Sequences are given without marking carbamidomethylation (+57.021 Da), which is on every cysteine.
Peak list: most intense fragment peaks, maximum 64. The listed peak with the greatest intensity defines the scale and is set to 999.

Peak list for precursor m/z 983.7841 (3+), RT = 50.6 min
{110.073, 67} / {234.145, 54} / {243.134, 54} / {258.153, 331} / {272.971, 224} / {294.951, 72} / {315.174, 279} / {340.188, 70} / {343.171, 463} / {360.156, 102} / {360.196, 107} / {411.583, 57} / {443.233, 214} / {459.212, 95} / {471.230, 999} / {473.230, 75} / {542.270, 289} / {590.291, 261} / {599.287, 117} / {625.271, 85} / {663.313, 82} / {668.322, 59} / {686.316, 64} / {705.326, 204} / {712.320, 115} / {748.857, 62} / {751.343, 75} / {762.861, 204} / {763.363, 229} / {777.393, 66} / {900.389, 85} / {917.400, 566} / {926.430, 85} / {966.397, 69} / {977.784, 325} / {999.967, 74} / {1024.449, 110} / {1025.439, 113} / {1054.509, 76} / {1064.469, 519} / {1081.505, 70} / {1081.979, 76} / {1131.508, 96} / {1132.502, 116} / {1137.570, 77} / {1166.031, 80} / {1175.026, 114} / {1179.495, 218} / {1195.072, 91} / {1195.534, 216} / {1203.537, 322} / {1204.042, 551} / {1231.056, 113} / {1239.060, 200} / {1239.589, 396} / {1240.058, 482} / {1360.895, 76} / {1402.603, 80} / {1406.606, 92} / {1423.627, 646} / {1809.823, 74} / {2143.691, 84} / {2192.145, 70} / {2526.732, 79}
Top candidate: RMGQAGSTISNSHAQPFDFPDDNQNSK 90%
Elemental formula: C122H185N39O45S
Share of listed intensity explained: 40%
Cleavages seen: 12 of 26
Measured neutral mass: 2948.330 Da
Marked peaks: 234.145: y2, 590.291: y5, 705.326: y6, 917.400: y8, 1064.469: y9, 1179.495: y10, 1423.627: y12, 712.320: y12²⁺, 1024.449: y18²⁺, 1131.508: y20²⁺, 1175.026: y21²⁺, 1203.537: y22²⁺, 1239.060: y23²⁺, 473.230: b4, 1166.031: y21-H2O²⁺, 977.784: p-H2O³⁺, 360.156: int(PFD), 110.073: immonium H, 1204.042: y22²⁺ isotope

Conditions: The sample comes from Homo sapiens. Precursors were fragmented using HCD.